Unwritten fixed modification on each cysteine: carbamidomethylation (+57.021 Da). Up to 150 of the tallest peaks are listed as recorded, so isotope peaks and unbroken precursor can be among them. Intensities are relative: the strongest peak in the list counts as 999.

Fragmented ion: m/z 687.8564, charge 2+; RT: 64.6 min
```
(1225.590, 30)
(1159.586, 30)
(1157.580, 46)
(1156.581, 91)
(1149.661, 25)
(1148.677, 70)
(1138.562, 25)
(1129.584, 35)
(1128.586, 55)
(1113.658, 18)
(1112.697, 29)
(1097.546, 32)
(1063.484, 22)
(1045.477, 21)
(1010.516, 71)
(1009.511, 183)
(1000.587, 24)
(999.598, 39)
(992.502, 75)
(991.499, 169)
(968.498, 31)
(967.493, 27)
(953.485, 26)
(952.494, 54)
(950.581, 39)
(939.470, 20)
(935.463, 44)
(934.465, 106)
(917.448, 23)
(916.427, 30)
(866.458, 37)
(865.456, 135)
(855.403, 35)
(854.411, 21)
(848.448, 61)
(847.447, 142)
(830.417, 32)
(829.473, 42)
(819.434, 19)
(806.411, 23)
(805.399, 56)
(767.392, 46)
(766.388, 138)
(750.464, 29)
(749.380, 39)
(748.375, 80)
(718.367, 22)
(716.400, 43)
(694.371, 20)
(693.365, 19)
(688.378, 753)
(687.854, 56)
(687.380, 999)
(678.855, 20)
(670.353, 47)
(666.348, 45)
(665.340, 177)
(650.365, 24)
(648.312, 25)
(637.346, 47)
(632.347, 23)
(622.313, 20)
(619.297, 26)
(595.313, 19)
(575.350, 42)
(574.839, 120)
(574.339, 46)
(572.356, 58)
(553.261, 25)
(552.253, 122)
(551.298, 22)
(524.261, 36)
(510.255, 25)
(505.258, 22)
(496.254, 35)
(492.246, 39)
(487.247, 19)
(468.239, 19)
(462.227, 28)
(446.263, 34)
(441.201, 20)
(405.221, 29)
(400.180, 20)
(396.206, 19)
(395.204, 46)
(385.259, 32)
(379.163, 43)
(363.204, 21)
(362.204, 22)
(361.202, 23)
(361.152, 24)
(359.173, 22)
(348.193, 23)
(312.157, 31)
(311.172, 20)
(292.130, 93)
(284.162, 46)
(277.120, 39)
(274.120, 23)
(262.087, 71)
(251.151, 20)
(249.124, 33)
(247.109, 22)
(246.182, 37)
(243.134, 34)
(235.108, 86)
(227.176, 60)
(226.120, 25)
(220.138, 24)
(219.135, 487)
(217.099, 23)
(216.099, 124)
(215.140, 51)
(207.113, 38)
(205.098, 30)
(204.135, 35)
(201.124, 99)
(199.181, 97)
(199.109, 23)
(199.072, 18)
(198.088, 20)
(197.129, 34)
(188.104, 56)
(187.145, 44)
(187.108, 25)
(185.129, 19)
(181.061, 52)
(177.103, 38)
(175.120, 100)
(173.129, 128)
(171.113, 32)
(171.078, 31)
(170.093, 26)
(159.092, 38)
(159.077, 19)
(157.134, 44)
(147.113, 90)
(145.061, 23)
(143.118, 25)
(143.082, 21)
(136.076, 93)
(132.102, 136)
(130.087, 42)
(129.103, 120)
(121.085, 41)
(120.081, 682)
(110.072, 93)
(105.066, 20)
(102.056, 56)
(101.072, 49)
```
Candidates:
1) NTAQHLTVSGFSL (confidence 0.98)
PTMs: none
Chemical formula: C60H95N17O20
Calculated monoisotopic mass: 1373.6939 Da
Matched intensity: 47%
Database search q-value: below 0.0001
Source protein: Serine/threonine-protein kinase greatwall (MASTL, Q96GX5)
Residues: 867-879
Species: Homo sapiens
Observed mass: 1373.698 Da
Order taken from the database: N1-T2, A3-H5
What each peak is: 101.07 = imm. Q, 110.07 = imm. H, 120.08 = imm. F, 121.09 = imm. F 13C, 132.10 = y1, 145.06 = internal SG, 177.10 = internal GF-CO, 187.11 = internal VS, 187.15 = internal LT-CO, 188.10 = a2, 197.13 = internal LT-H2O, 198.09 = b2-H2O, 199.07 = b2-NH3, 201.12 = y2-H2O, 205.10 = internal GF, 207.11 = internal FS-CO, 215.14 = internal LT, 216.10 = b2, 217.10 = internal FS-H2O, 219.14 = y2, 220.14 = y2 13C, 235.11 = internal FS, 251.15 = internal HL, 274.12 = internal SGF-H2O, 292.13 = internal SGF, 348.19 = y3-H2O, 379.16 = internal SGFS, 468.24 = b9-NH3^2, 492.25 = y5-H2O, 496.25 = b10-H2O^2, 505.26 = b10^2, 510.26 = y5, 524.26 = a5, 552.25 = b5, 553.26 = b5 13C, 622.31 = b12^2, 637.35 = a6, 648.31 = b6-NH3, 665.34 = b6, 666.35 = b6 13C, 678.86 = precursor-H2O^2, 687.85 = precursor^2, 748.38 = b7-H2O, 749.38 = b7-H2O 13C, 766.39 = b7, 767.39 = b7 13C, 847.45 = b8-H2O, 848.45 = b8-H2O 13C, 865.46 = b8, 866.46 = b8 13C, 952.49 = b9, 991.50 = b10-H2O, 992.50 = b10-H2O 13C, 1009.51 = b10, 1010.52 = b10 13C, 1128.59 = a11, 1129.58 = a11 13C, 1138.56 = b11-H2O, 1156.58 = b11, 1157.58 = b11 13C

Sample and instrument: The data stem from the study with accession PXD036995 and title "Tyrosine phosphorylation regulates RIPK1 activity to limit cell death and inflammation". The origin of the sample is Homo sapiens. Sample conditions: strain: HEK293T; material: cells; genotype: overexpression of Flag-tagged human RIPK1; treatment: anti-Flag pull-down of Flag-RIPK1; extract: anti-Flag immunoprecipitate, in-gel tryptic digest. Protease used: trypsin. Fragmentation by HCD; spectra measured on Orbitrap Fusion.